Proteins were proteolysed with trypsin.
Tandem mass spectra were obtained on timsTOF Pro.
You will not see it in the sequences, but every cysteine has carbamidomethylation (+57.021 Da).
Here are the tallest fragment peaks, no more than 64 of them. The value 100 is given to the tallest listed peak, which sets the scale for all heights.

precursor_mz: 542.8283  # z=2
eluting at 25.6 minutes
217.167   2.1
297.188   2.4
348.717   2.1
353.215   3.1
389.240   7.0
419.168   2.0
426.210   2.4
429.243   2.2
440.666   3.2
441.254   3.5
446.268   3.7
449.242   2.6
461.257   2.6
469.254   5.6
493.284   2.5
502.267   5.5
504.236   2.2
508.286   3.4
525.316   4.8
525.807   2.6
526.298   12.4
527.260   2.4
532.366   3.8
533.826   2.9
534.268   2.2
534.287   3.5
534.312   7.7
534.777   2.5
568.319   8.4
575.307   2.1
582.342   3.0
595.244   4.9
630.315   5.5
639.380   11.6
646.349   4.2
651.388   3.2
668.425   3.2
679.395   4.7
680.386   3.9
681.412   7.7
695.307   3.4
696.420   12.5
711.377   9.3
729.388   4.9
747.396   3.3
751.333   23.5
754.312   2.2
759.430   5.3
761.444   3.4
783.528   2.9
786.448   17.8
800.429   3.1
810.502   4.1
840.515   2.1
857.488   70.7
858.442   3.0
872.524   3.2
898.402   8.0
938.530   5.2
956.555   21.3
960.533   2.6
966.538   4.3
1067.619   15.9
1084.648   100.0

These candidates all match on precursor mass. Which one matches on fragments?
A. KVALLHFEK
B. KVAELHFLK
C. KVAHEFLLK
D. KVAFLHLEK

D, that is, KVAFLHLEK. For the b and y ions, the match counts are 5 for A, 5 for B, 5 for C and 10 for D.

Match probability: 0.99
Fragment matches:
- 348.717: b6 2+
- 389.240: y3
- 429.243: y7 2+
- 446.268: b4
- 461.257: b8-NH3 2+
- 469.254: internal AFLH
- 508.286: y4-H2O
- 526.298: y4
- 533.826: precursor-H2O 2+
- 534.312: precursor-NH3 2+
- 639.380: y5
- 668.425: a6
- 679.395: b6-NH3
- 696.420: b6
- 786.448: y6
- 857.488: y7
- 956.555: y8
- 1084.648: precursor